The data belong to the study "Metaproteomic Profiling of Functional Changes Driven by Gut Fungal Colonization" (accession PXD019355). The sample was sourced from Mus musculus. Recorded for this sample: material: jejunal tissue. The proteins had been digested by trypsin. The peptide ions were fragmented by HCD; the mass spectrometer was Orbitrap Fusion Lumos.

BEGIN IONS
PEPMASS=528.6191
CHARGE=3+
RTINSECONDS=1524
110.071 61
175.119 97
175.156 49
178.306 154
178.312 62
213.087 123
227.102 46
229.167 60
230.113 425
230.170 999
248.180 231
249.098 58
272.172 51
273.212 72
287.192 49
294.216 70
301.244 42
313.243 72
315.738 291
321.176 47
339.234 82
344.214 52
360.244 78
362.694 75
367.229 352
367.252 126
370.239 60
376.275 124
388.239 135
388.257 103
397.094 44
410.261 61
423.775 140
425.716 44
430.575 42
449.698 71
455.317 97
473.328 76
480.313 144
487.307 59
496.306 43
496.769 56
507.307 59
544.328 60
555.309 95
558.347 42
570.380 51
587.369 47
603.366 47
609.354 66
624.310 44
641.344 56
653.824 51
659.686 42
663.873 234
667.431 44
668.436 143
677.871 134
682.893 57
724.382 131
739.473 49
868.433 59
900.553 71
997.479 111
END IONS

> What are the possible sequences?
(tmt)-HIEDSGEK(tmt)PN
Estimated confidence: 0.99
Lower-ranked matches: none close

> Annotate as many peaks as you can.
H immonium = 110.07 | y2-NH3 = 213.09 | y2 = 230.11 | intact tag = 230.17 | a1 = 339.23 | b4++ = 362.69 | b1 = 367.23 | b6-H2O++ = 425.72 | b2 = 480.31 | internal-GEK(tmt) = 544.33 | y3 = 587.37 | b3 = 609.35 | b8++ = 677.87 | b4 = 724.38 | b6 = 868.43 | b7 = 997.48

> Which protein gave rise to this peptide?
Secretogranin-1 (Chgb, P16014), residues 186 to 195.